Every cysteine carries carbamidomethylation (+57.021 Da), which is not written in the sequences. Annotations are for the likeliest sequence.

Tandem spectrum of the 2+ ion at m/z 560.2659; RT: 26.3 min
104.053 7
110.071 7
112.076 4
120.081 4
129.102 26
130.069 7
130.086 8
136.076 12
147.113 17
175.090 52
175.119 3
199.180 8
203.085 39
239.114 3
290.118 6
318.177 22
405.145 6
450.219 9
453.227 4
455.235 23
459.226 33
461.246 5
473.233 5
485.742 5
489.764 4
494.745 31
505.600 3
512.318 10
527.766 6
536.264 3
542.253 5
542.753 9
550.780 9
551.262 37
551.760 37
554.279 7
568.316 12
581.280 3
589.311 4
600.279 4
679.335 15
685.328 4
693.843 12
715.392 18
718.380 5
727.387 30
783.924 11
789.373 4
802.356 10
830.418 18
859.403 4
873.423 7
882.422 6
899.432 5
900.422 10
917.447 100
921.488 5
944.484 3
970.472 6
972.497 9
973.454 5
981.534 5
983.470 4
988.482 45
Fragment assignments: 104.05 is imm(M); 110.07 is imm(H); 120.08 is imm(F); 129.10 is y1-18; 130.09 is y1-17; 147.11 is y1; 175.09 is a2; 203.09 is b2; 290.12 is b3; 318.18 is y3; 405.15 is b4; 450.22 is y8-18^2+; 455.24 is y4; 459.23 is y8^2+; 485.74 is y9-18^2+; 494.75 is y9^2+; 551.26 is p-18^2+; 551.76 is p-17^2+; 568.32 is y5; 715.39 is y6; 802.36 is b7; 830.42 is y7; 899.43 is y8-18; 900.42 is y8-17; 917.45 is y8; 970.47 is y9-18; 988.48 is y9
Candidate: MASDFLHGNK
Est. probability: 99%
Modifications: none
Elemental formula: C48H74N14O15S
Precursor error: -0.6 ppm
Matched intensity: 71%
Order taken from the database: G8-N9

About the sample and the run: Sample conditions: run type: standard. Dissociation method: HCD. Origin: chemical peptide synthesis.